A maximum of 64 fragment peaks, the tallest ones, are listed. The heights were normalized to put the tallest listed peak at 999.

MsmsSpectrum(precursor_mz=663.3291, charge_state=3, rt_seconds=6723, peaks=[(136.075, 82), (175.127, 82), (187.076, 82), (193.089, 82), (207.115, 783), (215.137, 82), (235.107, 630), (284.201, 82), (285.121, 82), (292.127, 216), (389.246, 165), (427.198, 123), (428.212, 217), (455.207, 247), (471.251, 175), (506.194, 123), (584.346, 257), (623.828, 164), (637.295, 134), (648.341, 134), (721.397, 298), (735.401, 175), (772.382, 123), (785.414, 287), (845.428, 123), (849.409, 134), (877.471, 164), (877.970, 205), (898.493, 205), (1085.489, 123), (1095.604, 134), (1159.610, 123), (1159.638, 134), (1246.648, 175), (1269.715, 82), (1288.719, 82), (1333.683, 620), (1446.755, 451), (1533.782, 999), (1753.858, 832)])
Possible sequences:
#1 SFGYSLSSNFIHLM(+15.99)VNR 0.99
Formula: C89H134N24O26S
Calculated monoisotopic mass: 1986.9622 Da
Error: +1.7 ppm
Matched intensity: 63%
Bonds covered: 10 of 16
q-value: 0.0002
Measured neutral mass: 1986.965 Da
Residues whose order the peaks leave open: S1-F2, N9-F10, L13-R17
Interpreted peaks:
imm. Y: 136.075
a2: 207.115
b2: 235.107
b3: 292.127
y10^2: 623.828
b6-H2O: 637.295
y5: 648.341
y6: 785.414
y7: 898.493
y9-CH4SO: 1095.604
y9: 1159.610
y10: 1246.648
y11: 1333.683
y12: 1446.755
y13: 1533.782
y15: 1753.858

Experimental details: This one is from Fasciola hepatica. Recorded for this sample: material: extracellular vesicles from excretory-secretory products; time: adult stage, 5 h culture; extract: gravity flow dialysis isolation. Digestion enzyme: trypsin.